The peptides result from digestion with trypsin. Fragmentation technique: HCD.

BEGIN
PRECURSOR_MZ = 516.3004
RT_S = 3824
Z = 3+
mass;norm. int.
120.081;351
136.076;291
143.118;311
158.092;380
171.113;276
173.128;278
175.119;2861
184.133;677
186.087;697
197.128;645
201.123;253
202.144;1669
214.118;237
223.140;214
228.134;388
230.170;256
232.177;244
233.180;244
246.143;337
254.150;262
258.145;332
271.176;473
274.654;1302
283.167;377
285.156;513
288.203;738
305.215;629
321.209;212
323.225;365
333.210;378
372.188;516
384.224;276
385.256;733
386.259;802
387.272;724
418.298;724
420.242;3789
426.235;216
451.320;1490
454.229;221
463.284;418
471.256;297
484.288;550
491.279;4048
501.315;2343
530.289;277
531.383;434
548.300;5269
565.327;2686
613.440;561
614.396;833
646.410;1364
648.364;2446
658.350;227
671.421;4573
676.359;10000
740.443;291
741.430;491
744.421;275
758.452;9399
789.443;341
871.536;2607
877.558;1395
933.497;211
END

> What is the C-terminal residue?
Arginine, symbol R.

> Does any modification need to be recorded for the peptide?
Yes, namely a TMTpro tag on the N-terminus.

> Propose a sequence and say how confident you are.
{"(+304.21)-DAGQISGLNVLR": "very high"}

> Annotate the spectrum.
676.359: b4 | 758.452: y7 | 548.300: b3 | 671.421: y6 | 491.279: b2 | 420.242: b1 | 175.119: y1 | 871.536: y8 | 648.364: a4 | 501.315: y4 | 614.396: y5 | 288.203: y2 | 387.272: y3 | 186.087: internal GQ | 305.215: intact tag | 484.288: y4-NH3 | 372.188: internal SGLN | 285.156: internal GLN | 741.430: y7-NH3 | 271.176: y2-NH3 | 463.284: a2 | 228.134: internal LN | 158.092: y1-NH3 | 789.443: b5 | 258.145: internal ISG | 143.118: internal GL-CO | 740.443: y7-H2O | 173.128: internal IS-CO | 530.289: b3-H2O | 384.224: internal GLNV | 171.113: internal GL | 201.123: internal IS | 214.118: internal NV | 658.350: b4-H2O | 933.497: b7